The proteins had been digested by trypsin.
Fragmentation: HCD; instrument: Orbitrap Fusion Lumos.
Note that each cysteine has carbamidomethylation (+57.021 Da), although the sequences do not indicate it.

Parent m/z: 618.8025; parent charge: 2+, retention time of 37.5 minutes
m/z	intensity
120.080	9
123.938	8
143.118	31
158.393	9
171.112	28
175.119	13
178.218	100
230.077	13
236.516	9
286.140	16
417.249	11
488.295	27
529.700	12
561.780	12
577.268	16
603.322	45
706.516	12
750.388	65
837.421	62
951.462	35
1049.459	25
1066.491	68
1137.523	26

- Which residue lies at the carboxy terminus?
  Arginine (R)

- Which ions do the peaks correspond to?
  175.119	y1+ +R
488.295	y3+ +AK[GG]
603.322	y4+ +D
750.388	y5+ +F
837.421	y6+ +S
951.462	y7+ +N
1066.491	y8+ +D
1137.523	y9+ +A
171.112	b2+ +VA
286.140	b3+ +D
1049.459	y8-NH3+
143.118	a2+
230.077	internal DN
120.080	Imm-F

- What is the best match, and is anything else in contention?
  1. VADNSFDAK[GG]R (confident)

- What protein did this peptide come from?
  Nucleolar and coiled-body phosphoprotein 1 (NOLC1, Q14978), residues 639 to 648.

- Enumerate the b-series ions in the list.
  b2 and b3.